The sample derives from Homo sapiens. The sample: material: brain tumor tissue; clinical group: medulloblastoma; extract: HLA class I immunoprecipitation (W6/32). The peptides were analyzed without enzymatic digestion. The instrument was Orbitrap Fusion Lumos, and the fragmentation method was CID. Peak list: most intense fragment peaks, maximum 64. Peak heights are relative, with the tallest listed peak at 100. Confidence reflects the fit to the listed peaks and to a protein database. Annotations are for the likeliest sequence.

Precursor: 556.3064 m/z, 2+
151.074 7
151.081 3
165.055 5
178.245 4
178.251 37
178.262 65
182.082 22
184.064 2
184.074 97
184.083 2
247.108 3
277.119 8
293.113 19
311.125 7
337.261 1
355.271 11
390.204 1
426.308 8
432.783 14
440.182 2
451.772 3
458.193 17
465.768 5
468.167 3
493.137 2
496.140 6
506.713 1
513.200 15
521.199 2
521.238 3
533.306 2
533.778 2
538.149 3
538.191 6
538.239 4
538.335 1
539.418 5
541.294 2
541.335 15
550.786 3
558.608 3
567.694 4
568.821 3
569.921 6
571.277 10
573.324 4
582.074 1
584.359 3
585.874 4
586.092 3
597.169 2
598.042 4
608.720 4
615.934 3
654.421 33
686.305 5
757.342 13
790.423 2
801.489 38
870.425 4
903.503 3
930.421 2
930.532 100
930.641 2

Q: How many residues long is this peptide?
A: 9 residues long.

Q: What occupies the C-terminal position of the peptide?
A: Residue: tyrosine (Y).

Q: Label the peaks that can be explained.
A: y1 +Y at 182.08, y2 +E at 311.13, y3 +F at 458.19, y4 +I at 571.28, y5 +D at 686.31, y6 +A at 757.34, y7 +I at 870.43, b3 +KII at 355.27, b4 +A at 426.31, b5 +D at 541.34, b6 +I at 654.42, b7 +F at 801.49, b8 +E at 930.53, b8(2+) at 465.77, y2-H2O at 293.11, y3-H2O at 440.18, b3-H2O at 337.26, internal FE at 277.12, internal IFE at 390.20

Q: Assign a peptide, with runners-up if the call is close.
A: KIIADIFEY
Est. probability: 0.99
Next best: -

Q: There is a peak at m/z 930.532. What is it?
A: What appears at m/z 930.532 is b8, namely the first 8 residues (KIIADIFE), charge 1+.

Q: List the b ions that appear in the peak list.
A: b3, b4, b5, b6, b7 and b8.

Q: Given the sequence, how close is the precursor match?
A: Error +1.9 ppm vs. calculated m/z 556.3053.

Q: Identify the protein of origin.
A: Methylmalonyl-CoA mutase, mitochondrial (MMUT, P22033), residues 240 to 248.